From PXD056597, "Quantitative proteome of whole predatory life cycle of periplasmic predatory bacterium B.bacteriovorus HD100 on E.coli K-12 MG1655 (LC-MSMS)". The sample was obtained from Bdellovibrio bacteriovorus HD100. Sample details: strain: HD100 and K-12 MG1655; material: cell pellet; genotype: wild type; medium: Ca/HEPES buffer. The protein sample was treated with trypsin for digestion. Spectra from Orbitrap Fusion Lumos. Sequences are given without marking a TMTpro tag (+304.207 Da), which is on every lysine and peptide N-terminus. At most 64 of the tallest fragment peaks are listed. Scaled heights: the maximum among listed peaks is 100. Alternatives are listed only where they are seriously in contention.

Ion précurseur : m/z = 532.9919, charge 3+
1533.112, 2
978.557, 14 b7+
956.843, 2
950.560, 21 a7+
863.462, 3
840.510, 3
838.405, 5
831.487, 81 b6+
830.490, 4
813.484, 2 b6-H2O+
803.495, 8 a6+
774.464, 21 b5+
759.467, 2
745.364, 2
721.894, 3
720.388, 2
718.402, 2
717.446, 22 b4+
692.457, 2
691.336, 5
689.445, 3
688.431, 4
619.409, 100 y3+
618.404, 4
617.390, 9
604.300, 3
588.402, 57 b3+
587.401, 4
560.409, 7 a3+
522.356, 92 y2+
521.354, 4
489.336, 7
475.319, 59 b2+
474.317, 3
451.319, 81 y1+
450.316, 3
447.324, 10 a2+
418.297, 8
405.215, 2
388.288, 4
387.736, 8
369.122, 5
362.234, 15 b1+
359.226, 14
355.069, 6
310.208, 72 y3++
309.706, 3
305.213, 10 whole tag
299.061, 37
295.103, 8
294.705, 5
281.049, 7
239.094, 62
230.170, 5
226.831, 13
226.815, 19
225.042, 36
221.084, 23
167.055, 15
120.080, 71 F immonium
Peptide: GLIEGGFPAK
Match confidence: firm, 99%
Modified residues: only the fixed ones
Precursor error: +0.4 ppm
Matched intensity: 67%
Organism: Bdellovibrio bacteriovorus